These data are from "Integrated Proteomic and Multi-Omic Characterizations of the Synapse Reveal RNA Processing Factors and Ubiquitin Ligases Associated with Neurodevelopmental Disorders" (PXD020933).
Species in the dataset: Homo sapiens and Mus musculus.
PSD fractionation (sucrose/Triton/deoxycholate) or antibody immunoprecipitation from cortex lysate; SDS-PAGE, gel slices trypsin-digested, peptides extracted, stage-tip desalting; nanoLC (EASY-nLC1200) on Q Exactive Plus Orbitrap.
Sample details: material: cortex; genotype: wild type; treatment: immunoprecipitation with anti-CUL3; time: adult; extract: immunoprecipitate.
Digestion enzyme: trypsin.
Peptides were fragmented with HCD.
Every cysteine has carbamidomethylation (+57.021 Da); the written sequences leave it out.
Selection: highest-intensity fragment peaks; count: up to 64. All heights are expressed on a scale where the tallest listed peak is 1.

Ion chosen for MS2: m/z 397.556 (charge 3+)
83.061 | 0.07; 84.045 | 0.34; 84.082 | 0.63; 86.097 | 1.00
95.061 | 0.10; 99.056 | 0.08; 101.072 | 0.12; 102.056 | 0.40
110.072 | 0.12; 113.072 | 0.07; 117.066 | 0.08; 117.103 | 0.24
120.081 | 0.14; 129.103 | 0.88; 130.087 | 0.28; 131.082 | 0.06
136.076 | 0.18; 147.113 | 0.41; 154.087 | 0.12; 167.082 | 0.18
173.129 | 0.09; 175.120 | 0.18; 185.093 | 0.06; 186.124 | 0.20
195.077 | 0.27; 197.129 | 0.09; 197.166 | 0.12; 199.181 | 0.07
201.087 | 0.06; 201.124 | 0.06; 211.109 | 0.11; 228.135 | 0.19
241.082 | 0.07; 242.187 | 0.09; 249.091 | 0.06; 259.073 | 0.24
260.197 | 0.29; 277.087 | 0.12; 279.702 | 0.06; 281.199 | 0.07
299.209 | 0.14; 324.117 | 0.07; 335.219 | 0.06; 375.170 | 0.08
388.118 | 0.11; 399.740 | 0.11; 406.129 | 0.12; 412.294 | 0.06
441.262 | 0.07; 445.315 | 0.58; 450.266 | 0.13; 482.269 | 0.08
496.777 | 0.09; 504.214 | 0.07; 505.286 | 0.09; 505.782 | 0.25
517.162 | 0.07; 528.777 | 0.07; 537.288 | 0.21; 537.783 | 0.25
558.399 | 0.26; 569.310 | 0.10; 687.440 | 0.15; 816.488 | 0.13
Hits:
#1 VQM(+15.99)EELGKLK (prob. 0.99)
PTMs: oxidation on M3 | Elemental formula: C51H91N13O17S | Calculated monoisotopic mass: 1189.6377 Da | Protein's organism: Mus musculus | Precursor neutral mass: 1189.646 Da | Stretches of unproven order: V1-Q2, G7-K8
Annotated peaks: 84.045 is imm E-H2O, 84.082 is imm K-NH3, 86.097 is imm L/I, 101.072 is imm Q, 102.056 is imm E, 129.103 is y1-H2O, 130.087 is y1-NH3, 147.113 is y1, 211.109 is b2-NH3, 228.135 is b2, 242.187 is y2-H2O, 260.197 is y2, 279.702 is y5²⁺, 299.209 is int LGK, 335.219 is y6-H2O²⁺, 375.170 is b3, 388.118 is int M(+15.99)EE-H2O, 399.740 is y7-H2O²⁺, 406.129 is int M(+15.99)EE, 412.294 is int LGKL, 445.315 is y4, 450.266 is y8-CH4SO²⁺, 482.269 is y8²⁺, 504.214 is b4, 537.288 is y9-H2O²⁺, 537.783 is y9-NH3²⁺, 558.399 is y5, 687.440 is y6, 816.488 is y7